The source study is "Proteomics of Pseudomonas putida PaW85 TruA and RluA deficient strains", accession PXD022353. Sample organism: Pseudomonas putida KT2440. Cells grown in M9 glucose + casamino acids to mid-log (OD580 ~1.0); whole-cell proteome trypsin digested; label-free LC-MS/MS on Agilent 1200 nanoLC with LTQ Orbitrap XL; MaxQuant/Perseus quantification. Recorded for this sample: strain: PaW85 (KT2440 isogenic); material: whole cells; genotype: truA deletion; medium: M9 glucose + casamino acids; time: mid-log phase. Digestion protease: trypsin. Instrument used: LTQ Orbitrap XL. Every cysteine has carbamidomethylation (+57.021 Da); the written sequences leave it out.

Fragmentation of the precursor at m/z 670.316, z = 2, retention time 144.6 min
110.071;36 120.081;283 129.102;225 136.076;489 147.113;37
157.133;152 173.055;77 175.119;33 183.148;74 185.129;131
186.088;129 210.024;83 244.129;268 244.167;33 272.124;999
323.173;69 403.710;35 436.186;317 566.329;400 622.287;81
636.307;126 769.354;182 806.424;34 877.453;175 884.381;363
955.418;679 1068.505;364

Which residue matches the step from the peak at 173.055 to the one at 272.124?
For a gap of 99.069, the match is valine (V), with residue mass 99.068.

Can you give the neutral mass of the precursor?
Computed: 1338.617 Da. Method: (m/z − 1.00728) × 2.

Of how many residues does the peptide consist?
It has 12 residues.

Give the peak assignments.
y1 = 147.113, y3 = 436.186, y5 = 622.287, y6 = 769.354, y7 = 884.381, y8 = 955.418, y9 = 1068.505, b2 = 173.055, b3 = 272.124, y1-18 = 129.102, a3 = 244.129, internal IA-28 = 157.133, internal IA = 185.129, immonium F = 120.081

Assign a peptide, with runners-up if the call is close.
- DGVIADFSVCEK	99%

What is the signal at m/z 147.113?
The peak at m/z 147.113 comes from y1, that is, the last residue (K), charge 1+.

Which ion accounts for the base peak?
That's b3 at m/z 272.124, in other words the first 3 residues (DGV), charge 1+.